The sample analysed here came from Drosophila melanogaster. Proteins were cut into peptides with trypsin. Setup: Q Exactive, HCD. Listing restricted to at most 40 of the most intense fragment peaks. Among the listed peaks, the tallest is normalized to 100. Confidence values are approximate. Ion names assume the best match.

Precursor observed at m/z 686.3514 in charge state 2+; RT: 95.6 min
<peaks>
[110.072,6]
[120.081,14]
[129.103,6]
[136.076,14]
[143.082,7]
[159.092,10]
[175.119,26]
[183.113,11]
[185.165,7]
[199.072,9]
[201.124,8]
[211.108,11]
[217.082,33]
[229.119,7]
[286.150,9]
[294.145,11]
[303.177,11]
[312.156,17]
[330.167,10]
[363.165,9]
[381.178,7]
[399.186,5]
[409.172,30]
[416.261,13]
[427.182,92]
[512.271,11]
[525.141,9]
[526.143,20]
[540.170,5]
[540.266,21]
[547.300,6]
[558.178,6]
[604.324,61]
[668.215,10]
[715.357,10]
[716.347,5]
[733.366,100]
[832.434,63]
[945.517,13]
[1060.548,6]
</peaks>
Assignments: 175.119 y1; 183.113 a2; 199.072 int(TD-H2O); 201.124 int(VT); 211.108 b2; 217.082 int(TD); 229.119 int(DL); 286.150 y2-NH3; 294.145 b3-H2O; 303.177 y2; 312.156 b3; 330.167 int(TDL); 399.186 a4; 409.172 b4-H2O; 416.261 y3; 427.182 b4; 512.271 a5; 540.266 b5; 547.300 y4; 604.324 y5; 715.357 y6-H2O; 716.347 y6-NH3; 733.366 y6; 832.434 y7; 945.517 y8; 1060.548 y9
Proposed peptides:
#1 [Gln->pyro-Glu]-QVTDLVEGMLQR	99%
Modifications: cyclisation to pyroglutamate on the N-terminus | Molecular formula: C58H98N16O20S | Calculated mass: 1370.6864 Da | Matched intensity: 82% | Backbone bonds with an ion: 10 of 11 | Stretches of unproven order: Q1-V2